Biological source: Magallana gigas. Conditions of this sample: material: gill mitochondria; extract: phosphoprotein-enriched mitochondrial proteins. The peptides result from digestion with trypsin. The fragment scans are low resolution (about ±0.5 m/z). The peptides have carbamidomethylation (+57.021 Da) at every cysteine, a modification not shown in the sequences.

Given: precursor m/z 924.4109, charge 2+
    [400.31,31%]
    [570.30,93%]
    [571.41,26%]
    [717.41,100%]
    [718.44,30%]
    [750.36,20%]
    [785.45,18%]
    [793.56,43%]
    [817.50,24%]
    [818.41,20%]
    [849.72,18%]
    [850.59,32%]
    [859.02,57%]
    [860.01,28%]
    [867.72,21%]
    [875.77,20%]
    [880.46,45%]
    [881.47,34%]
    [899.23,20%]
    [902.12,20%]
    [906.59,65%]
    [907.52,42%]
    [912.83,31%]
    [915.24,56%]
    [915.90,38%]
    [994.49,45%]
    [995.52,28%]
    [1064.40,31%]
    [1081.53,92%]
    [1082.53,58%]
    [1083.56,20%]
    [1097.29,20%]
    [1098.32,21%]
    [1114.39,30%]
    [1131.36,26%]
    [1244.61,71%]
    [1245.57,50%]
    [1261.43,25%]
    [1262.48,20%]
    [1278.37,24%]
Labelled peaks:
y3 400.31
y5 570.30
y6 717.41
y7 880.46
y8 994.49
y9 1081.53
y10 1244.61
y13 2+ 817.50
b9 1131.36
b13 2+ 793.56
b6-NH3 750.36
b9-NH3 1114.39
b10-NH3 1261.43
b14 2+ or y14-H2O 2+ 859.02
precursor-H2O 2+ 915.24
y5 M+1 571.41
y6 M+1 718.44
y8 M+1 995.52
y9 M+1 1082.53
y10 M+1 1245.57
b10-NH3 M+1 1262.48
Match: LTDNCYSNYFGLHMI
Reliability: 0.99
Could also be: none
PTMs: only the fixed ones; Elemental formula: C82H118N20O25S2; Backbone bonds with an ion: 9 of 14; Order taken from the database: L1-T2, D3-C5, G11-L12, M14-I15